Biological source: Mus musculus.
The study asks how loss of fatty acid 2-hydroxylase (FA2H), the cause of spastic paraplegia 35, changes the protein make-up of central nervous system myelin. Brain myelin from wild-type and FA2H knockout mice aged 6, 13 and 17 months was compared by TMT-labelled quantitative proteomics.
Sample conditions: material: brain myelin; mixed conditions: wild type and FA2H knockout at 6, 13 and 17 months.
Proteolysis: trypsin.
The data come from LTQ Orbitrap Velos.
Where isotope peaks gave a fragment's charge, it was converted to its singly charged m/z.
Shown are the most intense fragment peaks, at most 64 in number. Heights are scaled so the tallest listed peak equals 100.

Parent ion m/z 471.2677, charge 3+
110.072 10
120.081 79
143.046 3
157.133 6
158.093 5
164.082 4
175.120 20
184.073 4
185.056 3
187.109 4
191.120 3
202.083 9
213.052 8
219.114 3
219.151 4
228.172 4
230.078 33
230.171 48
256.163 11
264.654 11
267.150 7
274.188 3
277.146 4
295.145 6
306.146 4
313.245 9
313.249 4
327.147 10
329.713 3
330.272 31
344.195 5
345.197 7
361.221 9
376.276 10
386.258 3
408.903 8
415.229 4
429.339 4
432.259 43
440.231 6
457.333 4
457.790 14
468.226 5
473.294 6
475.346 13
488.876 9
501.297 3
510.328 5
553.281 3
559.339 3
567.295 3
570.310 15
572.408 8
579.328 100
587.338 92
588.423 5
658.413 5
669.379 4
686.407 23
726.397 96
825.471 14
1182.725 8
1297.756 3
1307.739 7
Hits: {"NDK[+229.1629]VFFASVR": "near certain"}
Modified residues: a TMT 6/10/11-plex tag on K3
Calculated monoisotopic mass: 1410.7822 Da
Error: -0.7 ppm
Bonds covered: 9 of 9
Order not fixed by the main ion series: none
Labelled peaks: immonium F = 120.081, y1-NH3 = 158.093, y1 = 175.120, int SV = 187.109, int FA-CO = 191.120, a2 = 202.083, b2-NH3 = 213.052, int FA = 219.114, b2 = 230.078, cleaved tag = 230.171, int FF-CO = 267.150, y2 = 274.188, int FF = 295.145, int FAS = 306.146, y3-NH3 = 344.195, y3 = 361.221, y4-NH3 = 415.229, int K[+229.1629]V-CO = 429.339, y4 = 432.259, int K[+229.1629]V = 457.333, int DK[+229.1629] = 473.294, a3 = 559.339, b3-NH3 = 570.310, y5 = 579.328, b3 = 587.338, a4 = 658.413, b4-NH3 = 669.379, b4 = 686.407, y6 = 726.397, y7 = 825.471, y8 = 1182.725, y9 = 1297.756